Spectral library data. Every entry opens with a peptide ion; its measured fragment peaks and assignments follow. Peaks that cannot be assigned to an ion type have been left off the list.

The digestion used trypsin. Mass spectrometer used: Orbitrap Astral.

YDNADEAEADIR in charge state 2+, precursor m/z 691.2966
136.075 100 imm(Y)
158.092 13 y1-17
175.119 14 y1
186.087 10 internal NA
251.102 20 a2
279.097 40 b2
288.202 96 y2
301.114 10 internal DNA
393.140 21 b3
474.266 23 y4
603.309 34 y5
674.345 43 y6
803.388 31 y7
918.415 60 y8
989.451 22 y9
1103.495 24 y10
Confidence: 99%

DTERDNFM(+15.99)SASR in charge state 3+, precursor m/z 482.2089
120.080 63 imm(F)
175.119 20 y1
201.608 18 y4-18^2
333.187 19 y3
420.219 100 y4
503.256 21 y5-64
550.249 16 y9^2
567.256 24 y5
582.772 38 y10-64^2
592.235 18 b10^2
614.770 18 y10^2
615.271 22 y10^2+i
731.294 31 b6
878.363 30 b7
Confidence: 99%